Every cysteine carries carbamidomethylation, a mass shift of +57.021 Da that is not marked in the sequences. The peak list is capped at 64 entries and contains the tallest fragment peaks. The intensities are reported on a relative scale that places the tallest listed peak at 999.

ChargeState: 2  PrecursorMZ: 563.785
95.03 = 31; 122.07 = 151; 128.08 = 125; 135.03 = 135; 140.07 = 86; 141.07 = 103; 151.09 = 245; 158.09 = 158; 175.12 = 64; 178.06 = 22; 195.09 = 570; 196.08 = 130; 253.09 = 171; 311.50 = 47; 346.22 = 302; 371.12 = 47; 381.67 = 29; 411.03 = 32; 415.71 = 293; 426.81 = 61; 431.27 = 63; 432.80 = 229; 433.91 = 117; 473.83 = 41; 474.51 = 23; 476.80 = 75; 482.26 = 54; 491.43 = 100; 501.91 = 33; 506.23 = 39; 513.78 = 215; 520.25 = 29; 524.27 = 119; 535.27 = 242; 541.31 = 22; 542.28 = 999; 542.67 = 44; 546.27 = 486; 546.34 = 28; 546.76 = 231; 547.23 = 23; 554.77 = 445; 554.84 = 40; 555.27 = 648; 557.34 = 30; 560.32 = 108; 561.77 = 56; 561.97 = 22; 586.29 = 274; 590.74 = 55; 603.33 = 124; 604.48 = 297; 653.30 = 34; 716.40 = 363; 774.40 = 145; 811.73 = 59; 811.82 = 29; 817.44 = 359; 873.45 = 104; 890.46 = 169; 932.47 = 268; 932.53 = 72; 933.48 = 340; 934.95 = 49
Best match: GHDTLEQK[+43.0058]R (0.85)
Modified residues: carbamylation on K8
Chemical formula: C45H75N17O17
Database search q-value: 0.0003
Organism: Haloferax mediterranei
Precursor neutral mass: 1125.555 Da
What each peak is:
y1-NH3 158.09
y1 175.12
b2 195.09
y2 346.22
b5-H2O 506.23
y8^2 535.27
prec-H2O^2 554.77
prec-NH3^2 555.27
y4-NH3 586.29
y4 603.33
b6 653.30
y5 716.40
y6 817.44
y7 932.47

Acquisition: The sample was obtained from Haloferax mediterranei ATCC 33500. Sample details: strain: R-4 (ATCC 33500); material: membrane fraction (detergent micelles); genotype: wild type; treatment: anaerobic with 50 mM nitrate (denitrifying); time: 6 days anaerobic incubation; medium: 20% salt water with 0.5% yeast extract; extract: Triton X-100 solubilised membrane proteins; method: reversed-phase peptide LC, positive ESI QTOF, Auto MS/MS. Digest: trypsin. Ion dissociation was performed by CID.